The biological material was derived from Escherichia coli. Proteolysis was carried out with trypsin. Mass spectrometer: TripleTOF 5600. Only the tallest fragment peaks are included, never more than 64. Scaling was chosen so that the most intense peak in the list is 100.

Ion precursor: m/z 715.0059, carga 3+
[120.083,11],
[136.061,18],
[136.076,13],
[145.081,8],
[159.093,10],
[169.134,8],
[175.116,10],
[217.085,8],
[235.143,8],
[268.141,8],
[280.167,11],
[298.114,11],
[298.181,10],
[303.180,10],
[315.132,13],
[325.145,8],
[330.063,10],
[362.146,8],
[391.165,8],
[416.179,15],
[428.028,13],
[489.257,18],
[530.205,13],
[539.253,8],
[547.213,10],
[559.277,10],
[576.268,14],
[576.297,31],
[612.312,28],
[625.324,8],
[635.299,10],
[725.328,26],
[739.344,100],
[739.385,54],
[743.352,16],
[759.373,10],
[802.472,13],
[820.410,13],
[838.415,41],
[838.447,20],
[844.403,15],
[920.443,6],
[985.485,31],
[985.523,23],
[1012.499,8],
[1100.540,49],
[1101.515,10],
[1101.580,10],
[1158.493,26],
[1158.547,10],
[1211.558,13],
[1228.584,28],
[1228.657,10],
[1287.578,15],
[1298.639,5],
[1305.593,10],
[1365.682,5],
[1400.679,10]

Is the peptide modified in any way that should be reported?
No, none to report.

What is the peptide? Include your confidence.
WSDGTPVTAQDFVYSWQR
Match confidence: near certain, 99%

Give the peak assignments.
y5 739.344, y6 838.415, y4 576.297, y7 985.485, y9 1228.584, b7-H2O 725.328, b11 1158.493, y3 489.257, internal TAQD 416.179, b12-H2O 1287.578, y6-H2O 820.410, imm(Y) 136.076, internal AQD 315.132, y9-NH3 1211.558, imm(F) 120.083, y2 303.180, imm(W) 159.093, y1 175.116, b5 547.213, b12 1305.593, y11 1400.679